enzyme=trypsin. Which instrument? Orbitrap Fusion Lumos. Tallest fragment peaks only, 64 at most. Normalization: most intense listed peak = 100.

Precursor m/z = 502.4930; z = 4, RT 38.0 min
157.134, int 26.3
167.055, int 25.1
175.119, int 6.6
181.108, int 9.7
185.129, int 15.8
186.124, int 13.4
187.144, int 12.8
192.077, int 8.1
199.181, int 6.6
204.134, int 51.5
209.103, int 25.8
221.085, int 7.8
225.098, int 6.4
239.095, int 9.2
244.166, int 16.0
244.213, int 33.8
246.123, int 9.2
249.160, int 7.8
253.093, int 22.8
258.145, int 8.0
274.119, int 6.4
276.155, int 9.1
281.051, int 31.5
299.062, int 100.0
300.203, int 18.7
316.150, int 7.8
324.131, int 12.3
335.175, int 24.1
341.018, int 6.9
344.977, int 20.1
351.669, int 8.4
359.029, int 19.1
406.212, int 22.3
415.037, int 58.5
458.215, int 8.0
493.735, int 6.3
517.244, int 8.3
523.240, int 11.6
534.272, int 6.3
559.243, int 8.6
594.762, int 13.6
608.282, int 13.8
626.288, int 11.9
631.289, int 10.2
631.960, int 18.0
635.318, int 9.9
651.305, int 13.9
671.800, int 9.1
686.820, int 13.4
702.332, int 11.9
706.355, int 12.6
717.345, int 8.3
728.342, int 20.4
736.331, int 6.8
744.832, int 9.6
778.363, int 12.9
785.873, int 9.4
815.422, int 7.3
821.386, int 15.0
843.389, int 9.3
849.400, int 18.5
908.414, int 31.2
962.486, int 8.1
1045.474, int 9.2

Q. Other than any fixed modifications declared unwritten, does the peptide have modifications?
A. No, none to report.

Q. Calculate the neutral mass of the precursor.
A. The neutral mass is 2005.943 Da, from (m/z − 1.00728) × 4.

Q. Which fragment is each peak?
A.
204.134: y2 +GK
335.175: y3 +M
406.212: y4 +A
534.272: y5 +Q
635.318: y6 +T
706.355: y7 +A
821.386: y8 +D
908.414: y9 +S
1045.474: y10 +H
523.240: y10 2+
717.345: y14 2+
785.873: y15 2+ +H
843.389: y16 2+ +D
608.282: y17 3+ +H
631.960: y18 3+ +A
185.129: b2 +IA
631.289: b6
316.150: b6 2+
702.332: b7 +A
351.669: b7 2+
815.422: b8 +L
962.486: b9 +F
651.305: b12 2+ +HSD
686.820: b13 2+ +A
458.215: b13 3+
186.124: y2-H2O
517.244: y5-NH3
728.342: b14-H2O 2+
157.134: a2
181.108: int AH-CO
209.103: int AH
225.098: int HS
253.093: int HD
324.131: int AHD

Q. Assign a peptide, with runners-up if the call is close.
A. IAHDHGALFHSDATQAMGK [firm, 99%]

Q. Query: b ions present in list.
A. b2, b6, b7, b8, b9, b12 and b13.

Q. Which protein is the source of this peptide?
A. cysteine desulfurase (EHI_136380, A0A8U0WPM8), residues 171 to 189.

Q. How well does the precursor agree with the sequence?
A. Referenced to the computed m/z of 502.4930, the error is 0.0 ppm.